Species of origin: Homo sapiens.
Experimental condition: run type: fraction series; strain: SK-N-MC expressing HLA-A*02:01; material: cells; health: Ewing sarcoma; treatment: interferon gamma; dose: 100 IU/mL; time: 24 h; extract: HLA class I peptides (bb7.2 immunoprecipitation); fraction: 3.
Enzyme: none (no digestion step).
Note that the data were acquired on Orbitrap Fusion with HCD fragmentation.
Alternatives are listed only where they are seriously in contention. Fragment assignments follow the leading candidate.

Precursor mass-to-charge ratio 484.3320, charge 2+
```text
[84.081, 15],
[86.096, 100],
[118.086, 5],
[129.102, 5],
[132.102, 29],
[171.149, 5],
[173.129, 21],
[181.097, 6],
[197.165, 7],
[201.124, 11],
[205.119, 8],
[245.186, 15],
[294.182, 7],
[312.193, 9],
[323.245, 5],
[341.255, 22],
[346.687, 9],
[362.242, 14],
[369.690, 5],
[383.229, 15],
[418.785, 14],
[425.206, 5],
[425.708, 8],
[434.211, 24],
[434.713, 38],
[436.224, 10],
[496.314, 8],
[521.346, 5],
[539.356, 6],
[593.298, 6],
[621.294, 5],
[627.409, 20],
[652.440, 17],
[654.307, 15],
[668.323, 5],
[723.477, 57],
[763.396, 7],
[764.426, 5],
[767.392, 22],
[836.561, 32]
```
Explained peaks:
132.102	y1
245.186	y2
627.409	y6
341.255	b3
539.356	b5
652.440	b6
723.477	b7
362.242	b7++
836.561	b8
418.785	b8++
323.245	b3-H2O
521.346	b5-H2O
294.182	int IPT-H2O
312.193	int IPT
383.229	int PTLA
496.314	int PTLAL
84.081	imm. K-NH3
86.096	imm. L/I
Best match: KVIPTLALL
Estimated confidence: almost certain, 98%
Modified residues: none
Calculated mass: 966.6478 Da
Mass error: +1.7 ppm
Matched intensity: 63%
Bond coverage: 5 of 8
Protein match: Thioredoxin domain-containing protein 9 (TXNDC9, O14530)
Protein positions: 141-149